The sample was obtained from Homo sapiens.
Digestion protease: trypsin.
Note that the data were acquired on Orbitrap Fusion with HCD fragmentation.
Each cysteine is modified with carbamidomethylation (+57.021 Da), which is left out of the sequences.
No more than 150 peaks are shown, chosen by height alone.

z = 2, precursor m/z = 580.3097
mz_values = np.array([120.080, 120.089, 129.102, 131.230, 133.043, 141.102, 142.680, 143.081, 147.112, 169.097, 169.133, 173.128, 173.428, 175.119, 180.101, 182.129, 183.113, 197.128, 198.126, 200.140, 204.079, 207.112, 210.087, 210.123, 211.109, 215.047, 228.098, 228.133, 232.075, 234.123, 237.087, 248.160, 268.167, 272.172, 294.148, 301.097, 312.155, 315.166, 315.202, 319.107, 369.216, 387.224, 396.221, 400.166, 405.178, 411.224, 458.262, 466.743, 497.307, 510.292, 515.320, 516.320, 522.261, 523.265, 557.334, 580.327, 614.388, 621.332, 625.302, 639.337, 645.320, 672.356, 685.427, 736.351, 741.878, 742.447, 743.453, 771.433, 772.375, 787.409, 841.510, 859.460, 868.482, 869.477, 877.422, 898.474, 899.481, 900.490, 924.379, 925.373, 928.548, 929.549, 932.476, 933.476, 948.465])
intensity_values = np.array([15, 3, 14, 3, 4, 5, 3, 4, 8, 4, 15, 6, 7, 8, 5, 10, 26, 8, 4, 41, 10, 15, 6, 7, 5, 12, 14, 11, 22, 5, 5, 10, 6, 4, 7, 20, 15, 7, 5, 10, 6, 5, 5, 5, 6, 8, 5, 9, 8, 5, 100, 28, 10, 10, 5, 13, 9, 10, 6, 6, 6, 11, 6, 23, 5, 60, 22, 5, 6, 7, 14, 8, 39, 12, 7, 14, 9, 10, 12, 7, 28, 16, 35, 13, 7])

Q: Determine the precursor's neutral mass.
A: Result 1158.605 Da; calc: (m/z − 1.00728) × 2.

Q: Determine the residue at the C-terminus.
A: Lysine (K).

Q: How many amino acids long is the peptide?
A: Length: 12 residues.

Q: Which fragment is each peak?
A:
147.11  y(1) +K
248.16  y(2) +T
515.32  y(5) +PGI
614.39  y(6) +V
685.43  y(7) +A
742.45  y(8) +G
841.51  y(9) +V
928.55  y(10) +S
232.08  b(2) +AC
319.11  b(3) +S
129.10  y(1)-H2O
497.31  y(5)-H2O
301.10  b(3)-H2O
400.17  b(4)-H2O
204.08  a(2)
228.13  int. VGA
268.17  int. AVP
315.17  int. SVGA
369.22  int. PGIT
133.04  imm(C(cam))
516.32  y(5)+i
743.45  y(8)+i
929.55  y(10)+i

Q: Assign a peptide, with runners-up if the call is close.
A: ACSVGAVPGITK
Conf.: very strong

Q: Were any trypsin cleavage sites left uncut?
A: There are none.

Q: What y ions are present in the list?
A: y1, y2, y5, y6, y7, y8, y9 and y10.

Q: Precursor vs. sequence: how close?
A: Calculated m/z 580.3106 implies an error of -1.6 ppm.